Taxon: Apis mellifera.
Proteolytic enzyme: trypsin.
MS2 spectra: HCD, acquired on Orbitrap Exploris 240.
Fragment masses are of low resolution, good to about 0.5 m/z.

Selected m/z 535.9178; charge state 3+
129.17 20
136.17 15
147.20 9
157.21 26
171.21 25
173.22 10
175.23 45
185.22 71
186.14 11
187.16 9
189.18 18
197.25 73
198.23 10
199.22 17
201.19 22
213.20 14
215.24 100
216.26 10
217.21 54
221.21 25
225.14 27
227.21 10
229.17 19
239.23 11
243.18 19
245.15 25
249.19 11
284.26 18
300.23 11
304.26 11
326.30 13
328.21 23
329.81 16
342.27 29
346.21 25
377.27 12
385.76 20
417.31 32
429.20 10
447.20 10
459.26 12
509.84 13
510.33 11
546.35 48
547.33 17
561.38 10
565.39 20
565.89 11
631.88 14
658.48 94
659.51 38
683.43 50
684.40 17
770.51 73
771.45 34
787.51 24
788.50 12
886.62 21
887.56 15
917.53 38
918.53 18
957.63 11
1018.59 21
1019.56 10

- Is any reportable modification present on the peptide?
  No reportable modification.

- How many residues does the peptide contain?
  Residue count: 13.

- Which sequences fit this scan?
  ELTDETFSHELER
Certainty: very strong, 99%

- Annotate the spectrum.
  * 157.21 = y1-H2O
* 175.23 = y1
* 215.24 = a2
* 243.18 = b2
* 304.26 = y2
* 342.27 = y5++
* 385.76 = y6++
* 417.31 = y3
* 459.26 = b4 or y7++
* 509.84 = y8++
* 546.35 = y4
* 547.33 = y4 iso1
* 631.88 = y10++
* 683.43 = y5
* 684.40 = y5 iso1
* 770.51 = y6
* 771.45 = y6 iso1
* 917.53 = y7
* 918.53 = y7 iso1
* 1018.59 = y8
* 1019.56 = y8 iso1

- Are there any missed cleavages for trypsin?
  No missed cleavages.

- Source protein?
  Protein disulfide-isomerase (LOC409911, A0A7M7TFL1), residues 25 to 37.

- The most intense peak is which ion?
  What appears at m/z 215.24 is a2, namely the first 2 residues (EL), charge 1+, minus CO.

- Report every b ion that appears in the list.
  b2.